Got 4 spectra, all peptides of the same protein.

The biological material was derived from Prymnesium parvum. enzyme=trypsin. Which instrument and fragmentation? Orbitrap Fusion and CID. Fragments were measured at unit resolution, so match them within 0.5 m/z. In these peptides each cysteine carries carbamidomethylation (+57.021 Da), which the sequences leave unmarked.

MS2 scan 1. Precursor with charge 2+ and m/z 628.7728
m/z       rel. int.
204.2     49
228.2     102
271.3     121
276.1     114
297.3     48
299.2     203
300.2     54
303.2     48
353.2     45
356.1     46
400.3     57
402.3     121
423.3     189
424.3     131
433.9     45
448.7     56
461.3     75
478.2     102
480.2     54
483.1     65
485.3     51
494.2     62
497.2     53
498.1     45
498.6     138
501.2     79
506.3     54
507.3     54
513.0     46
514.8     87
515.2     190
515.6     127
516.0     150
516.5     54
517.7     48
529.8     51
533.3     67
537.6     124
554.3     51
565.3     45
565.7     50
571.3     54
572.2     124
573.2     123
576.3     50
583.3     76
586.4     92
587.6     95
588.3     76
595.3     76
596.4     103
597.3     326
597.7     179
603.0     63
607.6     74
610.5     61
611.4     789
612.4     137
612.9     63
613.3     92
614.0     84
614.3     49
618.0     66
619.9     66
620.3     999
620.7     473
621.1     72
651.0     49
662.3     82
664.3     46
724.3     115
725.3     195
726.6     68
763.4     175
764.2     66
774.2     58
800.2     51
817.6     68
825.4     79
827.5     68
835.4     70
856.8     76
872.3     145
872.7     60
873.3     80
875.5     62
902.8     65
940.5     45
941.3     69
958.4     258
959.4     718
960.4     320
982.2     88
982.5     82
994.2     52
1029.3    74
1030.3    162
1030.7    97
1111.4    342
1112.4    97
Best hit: GGLASM(+15.99)DDAFEK (confidence 0.99)
Peak assignments:
* 228.2 = b3
* 271.3 = a4
* 276.1 = y2
* 299.2 = b4
* 423.3 = y3
* 494.2 = y4
* 515.6 = y9²⁺
* 533.3 = b6
* 620.7 = parent-NH3²⁺
* 724.3 = y6
* 763.4 = b8
* 764.2 = b8 iso1
* 940.5 = y8-H2O
* 958.4 = y8

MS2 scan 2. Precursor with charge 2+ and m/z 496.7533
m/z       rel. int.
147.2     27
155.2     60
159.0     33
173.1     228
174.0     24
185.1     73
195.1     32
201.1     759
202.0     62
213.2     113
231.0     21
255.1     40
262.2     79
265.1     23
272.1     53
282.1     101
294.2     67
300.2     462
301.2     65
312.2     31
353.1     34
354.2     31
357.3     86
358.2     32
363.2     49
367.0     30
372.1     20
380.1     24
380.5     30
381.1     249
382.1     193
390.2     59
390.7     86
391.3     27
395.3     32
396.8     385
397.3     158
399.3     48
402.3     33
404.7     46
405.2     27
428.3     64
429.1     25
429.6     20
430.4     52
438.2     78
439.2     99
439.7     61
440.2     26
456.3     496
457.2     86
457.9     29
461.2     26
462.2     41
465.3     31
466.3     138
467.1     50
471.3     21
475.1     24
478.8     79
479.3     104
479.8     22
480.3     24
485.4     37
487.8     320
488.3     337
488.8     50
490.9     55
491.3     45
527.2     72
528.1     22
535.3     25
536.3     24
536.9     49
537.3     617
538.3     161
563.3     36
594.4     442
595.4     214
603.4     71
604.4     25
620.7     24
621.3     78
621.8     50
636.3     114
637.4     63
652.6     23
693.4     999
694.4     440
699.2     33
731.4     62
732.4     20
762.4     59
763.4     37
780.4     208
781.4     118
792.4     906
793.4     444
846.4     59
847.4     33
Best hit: AEVGVFQDK (confidence 0.99)
Peak assignments:
* 147.2 = y1
* 173.1 = a2
* 201.1 = b2
* 262.2 = y2
* 282.1 = b3-H2O
* 300.2 = b3
* 357.3 = b4
* 390.2 = y3
* 396.8 = y7²⁺
* 438.2 = b5-H2O
* 456.3 = b5
* 457.2 = b5 iso1
* 487.8 = parent-H2O²⁺
* 537.3 = y4
* 538.3 = y4 iso1
* 603.4 = b6
* 604.4 = b6 iso1
* 636.3 = y5
* 637.4 = y5 iso1
* 693.4 = y6
* 694.4 = y6 iso1
* 731.4 = b7
* 732.4 = b7 iso1
* 792.4 = y7
* 793.4 = y7 iso1
* 846.4 = b8
* 847.4 = b8 iso1

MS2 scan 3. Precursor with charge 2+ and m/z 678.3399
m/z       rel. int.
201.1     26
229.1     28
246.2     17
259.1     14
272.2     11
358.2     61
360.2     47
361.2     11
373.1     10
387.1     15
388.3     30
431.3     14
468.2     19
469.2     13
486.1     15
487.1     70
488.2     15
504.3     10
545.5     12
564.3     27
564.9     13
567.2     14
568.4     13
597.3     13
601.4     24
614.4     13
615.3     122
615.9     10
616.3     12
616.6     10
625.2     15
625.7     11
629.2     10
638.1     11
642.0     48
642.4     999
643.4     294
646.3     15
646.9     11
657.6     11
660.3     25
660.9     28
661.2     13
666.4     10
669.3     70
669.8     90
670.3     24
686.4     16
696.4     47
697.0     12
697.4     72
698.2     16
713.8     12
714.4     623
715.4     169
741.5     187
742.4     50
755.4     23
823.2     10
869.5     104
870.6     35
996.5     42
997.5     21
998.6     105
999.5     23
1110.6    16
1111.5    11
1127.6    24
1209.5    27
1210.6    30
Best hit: DLEEQVPNANVK (confidence 0.99)
Peak assignments:
* 201.1 = a2
* 229.1 = b2
* 358.2 = b3
* 360.2 = y3
* 361.2 = y3 iso1
* 487.1 = b4
* 488.2 = b4 iso1
* 564.3 = y10²⁺
* 615.3 = b5
* 642.4 = y6
* 643.4 = y6 iso1
* 669.3 = parent-H2O²⁺
* 696.4 = b6-H2O
* 697.4 = b6-NH3
* 698.2 = b6-NH3 iso1
* 714.4 = b6
* 715.4 = b6 iso1
* 741.5 = y7
* 742.4 = y7 iso1
* 869.5 = y8
* 870.6 = y8 iso1
* 996.5 = b9
* 997.5 = b9 iso1
* 998.6 = y9
* 999.5 = y9 iso1
* 1127.6 = y10
* 1209.5 = b11

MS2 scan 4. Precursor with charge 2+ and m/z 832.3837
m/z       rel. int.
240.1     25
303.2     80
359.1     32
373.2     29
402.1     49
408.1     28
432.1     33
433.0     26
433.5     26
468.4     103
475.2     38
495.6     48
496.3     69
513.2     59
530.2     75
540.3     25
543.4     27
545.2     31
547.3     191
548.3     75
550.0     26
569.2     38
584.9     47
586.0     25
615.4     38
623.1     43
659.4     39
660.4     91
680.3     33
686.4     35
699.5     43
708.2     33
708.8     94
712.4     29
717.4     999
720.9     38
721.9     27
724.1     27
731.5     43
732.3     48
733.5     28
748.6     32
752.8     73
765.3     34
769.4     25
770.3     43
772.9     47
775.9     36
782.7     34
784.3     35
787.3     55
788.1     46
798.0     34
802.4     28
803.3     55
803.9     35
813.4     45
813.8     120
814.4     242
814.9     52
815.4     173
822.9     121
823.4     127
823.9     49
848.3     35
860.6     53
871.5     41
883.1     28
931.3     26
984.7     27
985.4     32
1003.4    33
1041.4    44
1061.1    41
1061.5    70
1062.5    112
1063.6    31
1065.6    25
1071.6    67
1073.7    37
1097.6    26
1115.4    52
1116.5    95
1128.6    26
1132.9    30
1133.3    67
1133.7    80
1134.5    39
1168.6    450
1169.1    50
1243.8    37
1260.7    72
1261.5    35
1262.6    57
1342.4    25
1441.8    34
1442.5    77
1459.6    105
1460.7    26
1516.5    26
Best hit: TEQHPSLTFSQCTK (confidence 0.99)
Peak assignments:
* 359.1 = b3
* 408.1 = y3
* 468.4 = a4
* 496.3 = b4
* 680.3 = b6
* 717.4 = y12²⁺
* 770.3 = y6
* 823.4 = parent-H2O²⁺
* 871.5 = y7
* 1041.4 = b9
* 1071.6 = y9
* 1128.6 = b10
* 1168.6 = y10

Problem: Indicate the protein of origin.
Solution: cellulose 1,4-beta-cellobiosidase (non-reducing end) (AB1Y20_002303, A0AB34JAQ8).

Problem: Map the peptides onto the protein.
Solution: TEQHPSLTFSQCTK (24-37), AEVGVFQDK (359-367), GGLASMDDAFEK (374-385), DLEEQVPNANVK (431-442).

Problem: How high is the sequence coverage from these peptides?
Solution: Of the 598 residues in the protein, the peptides cover 47, or 8%.